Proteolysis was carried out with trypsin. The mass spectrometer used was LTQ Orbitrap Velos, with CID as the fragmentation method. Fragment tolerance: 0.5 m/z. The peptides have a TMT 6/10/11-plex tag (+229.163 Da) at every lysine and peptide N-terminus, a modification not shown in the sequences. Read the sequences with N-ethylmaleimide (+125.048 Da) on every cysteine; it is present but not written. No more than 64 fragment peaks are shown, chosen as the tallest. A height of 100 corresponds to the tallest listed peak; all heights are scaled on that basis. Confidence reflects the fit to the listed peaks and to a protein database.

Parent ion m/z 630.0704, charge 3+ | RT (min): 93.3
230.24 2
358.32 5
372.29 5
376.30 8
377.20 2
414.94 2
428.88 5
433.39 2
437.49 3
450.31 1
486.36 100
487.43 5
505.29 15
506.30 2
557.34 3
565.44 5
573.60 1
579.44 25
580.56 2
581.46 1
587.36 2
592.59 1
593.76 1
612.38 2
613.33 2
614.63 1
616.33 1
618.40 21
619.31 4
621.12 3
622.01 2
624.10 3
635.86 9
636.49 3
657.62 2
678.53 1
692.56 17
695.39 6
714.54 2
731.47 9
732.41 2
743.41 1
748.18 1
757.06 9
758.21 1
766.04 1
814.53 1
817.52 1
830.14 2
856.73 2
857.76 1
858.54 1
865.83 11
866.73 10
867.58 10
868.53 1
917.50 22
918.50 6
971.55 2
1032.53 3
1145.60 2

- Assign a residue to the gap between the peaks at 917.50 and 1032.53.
  That is a gap of 115.03, so it matches aspartate (D) (residue mass 115.03).

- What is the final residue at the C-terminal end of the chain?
  K, that is, lysine.

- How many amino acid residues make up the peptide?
  Peptide length = 10 residues.

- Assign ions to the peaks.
  y(1) +K: 376.30
y(2) +E: 505.29
y(3) +I: 618.40
y(4) +L: 731.47
y(5) +W: 917.50
y(6) +D: 1032.53
b(3)^2 +KGV: 372.29
b(4)^2 +L: 428.88
b(5) +D: 971.55
b(5)^2: 486.36
b(6)^2 +W: 579.44
b(7)^2 +L: 635.86
b(8)^2 +I: 692.56
b(9)^2 +E: 757.06
y(1)-18: 358.32
precursor-18^3: 624.10
y(1) iso1: 377.20
y(2) iso1: 506.30
y(3) iso1: 619.31
y(4) iso1: 732.41
y(5) iso1: 918.50

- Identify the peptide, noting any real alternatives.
  KGVLDWLIEK - 0.99